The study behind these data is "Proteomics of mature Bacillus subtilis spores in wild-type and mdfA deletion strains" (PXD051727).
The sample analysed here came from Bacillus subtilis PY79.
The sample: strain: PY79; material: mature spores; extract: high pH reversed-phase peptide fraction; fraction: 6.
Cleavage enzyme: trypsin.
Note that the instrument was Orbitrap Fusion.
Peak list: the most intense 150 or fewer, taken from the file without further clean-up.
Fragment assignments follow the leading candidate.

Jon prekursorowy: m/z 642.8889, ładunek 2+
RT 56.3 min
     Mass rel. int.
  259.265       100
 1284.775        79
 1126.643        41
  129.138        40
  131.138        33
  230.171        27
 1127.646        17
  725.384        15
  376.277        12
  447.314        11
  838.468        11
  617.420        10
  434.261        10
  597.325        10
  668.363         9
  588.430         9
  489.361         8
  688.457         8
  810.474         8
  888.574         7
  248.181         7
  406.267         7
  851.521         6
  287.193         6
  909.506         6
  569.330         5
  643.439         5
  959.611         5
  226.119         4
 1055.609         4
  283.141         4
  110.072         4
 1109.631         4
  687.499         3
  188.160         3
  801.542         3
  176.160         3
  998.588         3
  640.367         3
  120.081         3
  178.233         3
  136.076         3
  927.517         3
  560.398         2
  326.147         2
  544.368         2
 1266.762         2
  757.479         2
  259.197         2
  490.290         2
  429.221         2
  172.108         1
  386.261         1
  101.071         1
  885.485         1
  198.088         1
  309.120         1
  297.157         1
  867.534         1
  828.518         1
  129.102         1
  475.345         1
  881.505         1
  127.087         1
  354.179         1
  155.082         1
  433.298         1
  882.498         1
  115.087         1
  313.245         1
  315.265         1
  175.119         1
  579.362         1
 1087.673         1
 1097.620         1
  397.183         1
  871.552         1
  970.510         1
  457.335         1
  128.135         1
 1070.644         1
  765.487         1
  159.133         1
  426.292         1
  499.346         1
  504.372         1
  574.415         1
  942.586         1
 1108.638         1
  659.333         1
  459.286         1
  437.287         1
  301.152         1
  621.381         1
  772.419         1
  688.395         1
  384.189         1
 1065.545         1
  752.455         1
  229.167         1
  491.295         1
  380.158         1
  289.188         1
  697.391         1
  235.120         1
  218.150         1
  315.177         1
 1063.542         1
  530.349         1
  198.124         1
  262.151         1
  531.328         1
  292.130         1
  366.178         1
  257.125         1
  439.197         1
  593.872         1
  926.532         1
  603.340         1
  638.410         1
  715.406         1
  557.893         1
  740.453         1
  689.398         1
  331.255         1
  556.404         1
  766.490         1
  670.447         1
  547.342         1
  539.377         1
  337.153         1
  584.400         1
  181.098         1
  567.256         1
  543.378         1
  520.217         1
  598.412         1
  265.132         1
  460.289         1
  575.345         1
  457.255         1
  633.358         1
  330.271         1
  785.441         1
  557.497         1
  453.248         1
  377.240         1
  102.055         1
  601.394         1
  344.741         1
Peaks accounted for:
* 376.277 = y1 +K(tmt)
* 447.314 = y2 +A
* 560.398 = y3 +I
* 617.420 = y4 +G
* 688.457 = y5 +A
* 851.521 = y6 +Y
* 998.588 = y7 +F
* 287.193 = b1 +(tmt)-G
* 434.261 = b2 +F
* 597.325 = b3 +Y
* 668.363 = b4 +A
* 725.384 = b5 +G
* 838.468 = b6 +I
* 909.506 = b7 +A
* 543.378 = y3-NH3
* 259.197 = a1
* 406.267 = a2
* 569.330 = a3
* 640.367 = a4
* 697.391 = a5
* 810.474 = a6
* 881.505 = a7
* 1284.775 = prec
* 292.130 = YAG internal
* 439.197 = FYAG internal
* 120.081 = imm. F
* 136.076 = imm. Y
* 230.171 = tag ion
* 128.135 = reporter
* 129.138 = reporter
* 131.138 = reporter
Top candidate: (tmt)-GFYAGIAK(tmt)
Conf.: very high
Modified residues: a TMT 6/10/11-plex tag on the N-terminus and a TMT 6/10/11-plex tag on K8
Mass error: -0.9 ppm
Backbone bonds with an ion: 7 of 7
From protein: Polyamine aminopropyltransferase (speE, P70998)
Protein positions: 171-178
Species: Bacillus subtilis
Residues whose order the peaks leave open: none